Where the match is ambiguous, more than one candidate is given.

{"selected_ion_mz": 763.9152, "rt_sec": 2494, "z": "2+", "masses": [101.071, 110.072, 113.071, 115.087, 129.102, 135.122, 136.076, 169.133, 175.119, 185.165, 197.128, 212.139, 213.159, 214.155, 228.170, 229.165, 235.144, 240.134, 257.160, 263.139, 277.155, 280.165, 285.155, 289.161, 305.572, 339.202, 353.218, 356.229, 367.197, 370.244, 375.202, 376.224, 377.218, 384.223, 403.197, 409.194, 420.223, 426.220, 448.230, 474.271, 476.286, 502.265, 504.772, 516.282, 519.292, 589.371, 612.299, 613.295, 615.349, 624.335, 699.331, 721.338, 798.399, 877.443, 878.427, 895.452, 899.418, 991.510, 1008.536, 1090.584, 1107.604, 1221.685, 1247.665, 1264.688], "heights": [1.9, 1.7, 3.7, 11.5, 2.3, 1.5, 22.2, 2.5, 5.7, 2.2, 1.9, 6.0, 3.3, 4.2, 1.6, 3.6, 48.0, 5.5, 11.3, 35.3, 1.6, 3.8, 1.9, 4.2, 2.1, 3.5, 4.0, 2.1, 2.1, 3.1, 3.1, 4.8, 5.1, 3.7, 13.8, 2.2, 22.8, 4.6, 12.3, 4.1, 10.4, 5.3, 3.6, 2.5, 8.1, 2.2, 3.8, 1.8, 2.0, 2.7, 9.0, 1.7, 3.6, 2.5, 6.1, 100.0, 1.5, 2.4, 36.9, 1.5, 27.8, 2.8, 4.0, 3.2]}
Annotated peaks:
y1 +R 175.119
y2 +N 289.161
y3 +H 426.220
y4 +W 612.299
y5 +S 699.331
y6 +V 798.399
y7 +P 895.452
y7²⁺ 448.230
y8 +L 1008.536
y8²⁺ 504.772
y9 +V 1107.604
y10 +R[+0.9840] 1264.688
b2 +YV 263.139
b3 +R[+0.9840] 420.223
b4 +V 519.292
y3-NH3 409.194
y7-H2O 877.443
y7-NH3 878.427
y8-NH3 991.510
y9-NH3 1090.584
y10-NH3 1247.665
y10-NH3²⁺ 624.335
b3-NH3 403.197
b4-NH3 502.265
b5-NH3 615.349
a2 235.144
int. PV-CO 169.133
int. VL-CO 185.165
int. PV 197.128
int. VL 213.159
int. VR[+0.9840]-CO 229.165
int. VR[+0.9840] 257.160
int. VR[+0.9840]V 356.229
int. R[+0.9840]VL 370.244
int. PVSWHN 721.338
immonium H 110.072
immonium Y 136.076
y4 13C 613.295
Proposed peptide: YVR[+0.9840]VLPVSWHNR, 90%
Modified residues: citrullination on R3
Chemical formula: C71H107N21O17
Calculated monoisotopic mass: 1525.8154 Da
Precursor mass error: +0.3 ppm
Bonds covered: 10 of 11
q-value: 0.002
Observed mass: 1525.816 Da

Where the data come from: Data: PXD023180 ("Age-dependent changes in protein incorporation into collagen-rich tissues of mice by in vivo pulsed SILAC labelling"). The sample under study is from Mus musculus. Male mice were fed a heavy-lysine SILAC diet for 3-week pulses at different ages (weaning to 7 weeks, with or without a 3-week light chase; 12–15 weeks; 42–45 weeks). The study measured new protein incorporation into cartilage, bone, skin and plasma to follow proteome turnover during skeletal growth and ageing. Sample conditions: treatment: pulsed SILAC heavy lysine diet. Protease used: trypsin. Fragmented by HCD.